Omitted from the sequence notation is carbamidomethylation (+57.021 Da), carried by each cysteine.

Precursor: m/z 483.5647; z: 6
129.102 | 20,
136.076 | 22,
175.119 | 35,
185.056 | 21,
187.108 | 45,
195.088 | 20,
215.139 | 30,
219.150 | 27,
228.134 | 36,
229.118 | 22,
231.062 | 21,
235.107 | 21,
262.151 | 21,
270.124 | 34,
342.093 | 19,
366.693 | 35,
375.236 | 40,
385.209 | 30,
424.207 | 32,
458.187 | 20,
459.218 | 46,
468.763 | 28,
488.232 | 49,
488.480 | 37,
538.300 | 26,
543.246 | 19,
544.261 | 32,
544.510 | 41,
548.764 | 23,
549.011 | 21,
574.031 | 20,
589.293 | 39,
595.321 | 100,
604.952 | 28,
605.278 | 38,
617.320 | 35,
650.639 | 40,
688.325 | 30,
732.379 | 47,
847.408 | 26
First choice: VQDDFVEIHGKHN(deam)ERQDDHGYISR isolated at M+1 85%
Mods: deamidation on N13 | Bond coverage: 13 of 23 | From protein: Alpha-crystallin A chain (CRYAA, P02489) | Precursor neutral mass: 2895.345 Da (M+1 peak)
What each peak is: y1 at 175.119; y2 at 262.151; y3 at 375.236; y4 at 538.300; y5 at 595.321; y6 at 732.379; y6^2 at 366.693; y7 at 847.408; y7^2 at 424.207; y11^2 at 688.325; y11^3 at 459.218; y13^3 at 543.246; y15^3 at 604.952; y16^3 at 650.639; b2 at 228.134; b4 at 458.187; int. HG at 195.088; int. VE at 229.118; int. DD at 231.062; immonium Y at 136.076

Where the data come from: Organism of origin: Homo sapiens. Experimental condition: material: lens fiber cells; extract: urea-insoluble fraction; lens region: cortex. Proteins were cut into peptides with trypsin. Note that the data were acquired on Q Exactive with HCD fragmentation.